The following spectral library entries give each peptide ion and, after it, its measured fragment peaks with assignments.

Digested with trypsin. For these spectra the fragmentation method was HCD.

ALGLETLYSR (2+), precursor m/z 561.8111
86.095 ... 17 Imm-L/I
90.072 ... 4
104.271 ... 4
104.287 ... 4
129.102 ... 6
136.076 ... 5 Imm-Y
143.116 ... 9
157.132 ... 46 a2
171.111 ... 7 internal-LG
171.147 ... 6
178.263 ... 20
185.128 ... 26 b2
215.140 ... 7 internal-TL
242.150 ... 26 b3
327.238 ... 9
328.335 ... 7
425.216 ... 13 y3
538.292 ... 14
631.352 ... 7
639.346 ... 40 y5
768.388 ... 64 y6
852.642 ... 8
881.467 ... 18 y7
938.493 ... 100 y8
Probability correct: 99%